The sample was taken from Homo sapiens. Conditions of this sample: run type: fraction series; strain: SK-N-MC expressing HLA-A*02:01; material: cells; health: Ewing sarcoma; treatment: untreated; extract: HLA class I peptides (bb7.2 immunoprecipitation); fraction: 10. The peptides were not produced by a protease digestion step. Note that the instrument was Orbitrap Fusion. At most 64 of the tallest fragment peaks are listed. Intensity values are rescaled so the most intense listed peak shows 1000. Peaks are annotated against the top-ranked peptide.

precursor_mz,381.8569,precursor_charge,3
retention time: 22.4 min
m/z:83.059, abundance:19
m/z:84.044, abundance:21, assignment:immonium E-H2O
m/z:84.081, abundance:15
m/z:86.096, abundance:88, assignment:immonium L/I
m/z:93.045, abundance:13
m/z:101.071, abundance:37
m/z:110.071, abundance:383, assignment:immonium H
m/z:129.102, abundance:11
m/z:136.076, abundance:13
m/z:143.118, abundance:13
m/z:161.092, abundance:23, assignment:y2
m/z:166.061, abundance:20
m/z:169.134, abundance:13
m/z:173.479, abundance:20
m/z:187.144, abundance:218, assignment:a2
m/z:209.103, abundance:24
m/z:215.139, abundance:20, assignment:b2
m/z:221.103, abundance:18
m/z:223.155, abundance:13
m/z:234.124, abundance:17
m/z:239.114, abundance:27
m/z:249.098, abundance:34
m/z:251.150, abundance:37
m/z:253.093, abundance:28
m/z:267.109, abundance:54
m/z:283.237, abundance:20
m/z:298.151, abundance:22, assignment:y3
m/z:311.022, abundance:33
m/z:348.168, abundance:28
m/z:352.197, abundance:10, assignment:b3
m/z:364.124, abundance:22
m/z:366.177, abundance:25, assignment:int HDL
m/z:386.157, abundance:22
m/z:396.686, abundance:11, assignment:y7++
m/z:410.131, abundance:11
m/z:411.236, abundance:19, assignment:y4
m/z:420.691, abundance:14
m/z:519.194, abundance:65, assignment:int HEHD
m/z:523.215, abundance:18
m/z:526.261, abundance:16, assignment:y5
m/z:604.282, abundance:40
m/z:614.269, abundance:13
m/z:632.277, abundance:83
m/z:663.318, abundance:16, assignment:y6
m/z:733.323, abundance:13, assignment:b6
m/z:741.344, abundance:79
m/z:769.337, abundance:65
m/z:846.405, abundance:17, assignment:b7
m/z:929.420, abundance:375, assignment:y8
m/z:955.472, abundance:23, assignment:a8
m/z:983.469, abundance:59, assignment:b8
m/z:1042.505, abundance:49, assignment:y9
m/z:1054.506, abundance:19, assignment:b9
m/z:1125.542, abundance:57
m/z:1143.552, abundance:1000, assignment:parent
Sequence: TIHEHDLHAA, 0.99
Mods: none
Calculated mass: 1142.5469 Da
Precursor mass error: +1.7 ppm
Explained intensity: 73%
Bond coverage: 9 of 9
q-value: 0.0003
Protein: Zinc transporter ZIP10 (SLC39A10, Q9ULF5)
Organism: Homo sapiens